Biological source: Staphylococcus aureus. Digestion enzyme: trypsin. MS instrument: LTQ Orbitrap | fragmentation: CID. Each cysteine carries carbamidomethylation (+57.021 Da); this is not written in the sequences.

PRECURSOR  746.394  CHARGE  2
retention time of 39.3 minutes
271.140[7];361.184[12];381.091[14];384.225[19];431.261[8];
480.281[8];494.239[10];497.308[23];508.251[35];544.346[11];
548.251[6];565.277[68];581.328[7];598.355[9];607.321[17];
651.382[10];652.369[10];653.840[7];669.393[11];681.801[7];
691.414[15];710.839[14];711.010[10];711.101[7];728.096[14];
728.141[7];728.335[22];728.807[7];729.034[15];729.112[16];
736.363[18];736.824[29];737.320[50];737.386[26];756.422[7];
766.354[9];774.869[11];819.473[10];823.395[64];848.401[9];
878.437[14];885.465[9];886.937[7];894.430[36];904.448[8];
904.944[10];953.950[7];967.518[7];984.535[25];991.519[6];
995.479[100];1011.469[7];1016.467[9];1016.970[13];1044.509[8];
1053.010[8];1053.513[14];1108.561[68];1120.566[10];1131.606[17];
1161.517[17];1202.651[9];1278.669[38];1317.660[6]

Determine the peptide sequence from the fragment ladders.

The precursor, m/z 746.394 with charge state 2+, has neutral mass 1490.773 Da.

The y series is read from the C-terminus and starts from water plus a proton (19.018):
y ion 361.184: +342.166 = possibly R + W (order not shown)
y ion 508.251: +147.067 = F
y ion 607.321: +99.070 = V
y ion 736.363: +129.042 = E
y ion 823.395: +87.032 = S
y ion 894.430: +71.035 = A
y ion 995.479: +101.049 = T
y ion 1108.561: +113.082 = L/I
y ion 1278.669: +170.108 = possibly A + V, or G + L/I (order not shown)
Gap between the last y ion and the whole peptide (MH+): 213.11 = possibly G + R, or N + V (order not shown)

b series, reading in from the N-terminus, initial value a proton (1.007):
b ion 271.140: +270.133 = possibly N + R (order not shown)
b ion 384.225: +113.085 = L/I
b ion 497.308: +113.083 = L/I
b ion 598.355: +101.047 = T
b ion 669.393: +71.038 = A
b ion 756.422: +87.029 = S
b ion 885.465: +129.043 = E
b ion 984.535: +99.070 = V
b ion 1131.606: +147.071 = F
b ion 1202.651: +71.045 = A
b ion 1317.660: +115.009 = D
Beyond the last b ion, up to the whole peptide (MH+, less water): 156.11 = R

The complement of y 1278.669 lies 57.02 from b 271.140: G

So far the sequence reads [gap 213.11]GLLTASEVFADR, with masses in place of the unread parts. Each L may be isoleucine.

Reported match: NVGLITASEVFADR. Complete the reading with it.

NV weighs 213.111, for the gap of 213.11.
The whole peptide comes to 1490.773 Da, against 1490.773 measured.

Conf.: 99%
Identified fragments:
y9: 995.479
y10: 1108.561
y7: 823.395
y12: 1278.669
y8: 894.430
y4: 508.251
prec-H2O++: 737.386
b10: 984.535
b5: 497.308
b4: 384.225
y6: 736.363
y5: 607.321
b11: 1131.606
y3: 361.184
b7: 669.393
b7-NH3: 652.369
b7-H2O: 651.382
b12: 1202.651
b9: 885.465
b6: 598.355
b5-NH3: 480.281
b3: 271.140
b10-NH3: 967.518
b6-NH3: 581.328
b8: 756.422
b13: 1317.660